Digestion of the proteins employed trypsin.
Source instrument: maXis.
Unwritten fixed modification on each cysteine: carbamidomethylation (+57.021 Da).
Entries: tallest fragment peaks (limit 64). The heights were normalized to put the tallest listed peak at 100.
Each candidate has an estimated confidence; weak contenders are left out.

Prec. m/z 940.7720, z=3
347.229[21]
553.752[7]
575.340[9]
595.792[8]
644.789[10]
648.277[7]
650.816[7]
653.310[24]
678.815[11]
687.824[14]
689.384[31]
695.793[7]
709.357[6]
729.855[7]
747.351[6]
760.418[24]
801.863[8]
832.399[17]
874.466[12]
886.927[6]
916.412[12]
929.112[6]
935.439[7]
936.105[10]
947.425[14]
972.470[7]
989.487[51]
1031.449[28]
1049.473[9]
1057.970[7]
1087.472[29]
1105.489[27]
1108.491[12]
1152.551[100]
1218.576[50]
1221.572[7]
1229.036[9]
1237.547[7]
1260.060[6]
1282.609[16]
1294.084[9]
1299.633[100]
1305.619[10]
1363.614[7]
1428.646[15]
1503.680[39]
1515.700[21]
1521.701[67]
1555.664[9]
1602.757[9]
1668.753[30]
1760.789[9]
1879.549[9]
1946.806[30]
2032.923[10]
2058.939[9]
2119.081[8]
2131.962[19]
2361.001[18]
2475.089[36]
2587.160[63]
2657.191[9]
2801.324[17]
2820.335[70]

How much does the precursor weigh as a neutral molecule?
The m/z less the proton mass (1.00728), all multiplied by 3, is 2819.294 Da.

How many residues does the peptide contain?
Its length is 25 residues.

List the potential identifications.
YHFEALADTGISSEFYDNANDLLSK 99%

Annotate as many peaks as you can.
347.229 (y3), 575.340 (y5), 648.277 (b5), 653.310 (b12²⁺), 687.824 (b13-H2O²⁺), 689.384 (y6), 760.418 (y7), 801.863 (y14²⁺), 832.399 (b7), 874.466 (y8), 886.927 (y16²⁺), 916.412 (b16²⁺), 947.425 (b8), 972.470 (y9-NH3), 989.487 (y9), 1057.970 (b19-NH3²⁺), 1087.472 (b10-H2O), 1105.489 (b10), 1152.551 (y10), 1218.576 (b11), 1229.036 (b22-NH3²⁺), 1237.547 (b22²⁺), 1282.609 (y11-NH3), 1294.084 (b23²⁺), 1299.633 (y11), 1305.619 (b12), 1428.646 (y12), 1503.680 (b14-H2O), 1515.700 (y13), 1521.701 (b14), 1668.753 (b15), 2361.001 (b21), 2587.160 (b23)

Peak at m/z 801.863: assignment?
That's y14²⁺ at m/z 801.863, in other words the last 14 residues (SSEFYDNANDLLSK), charge 2+.

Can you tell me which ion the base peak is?
The ion at m/z 1152.551 is y10, corresponding to the last 10 residues (YDNANDLLSK), charge 1+.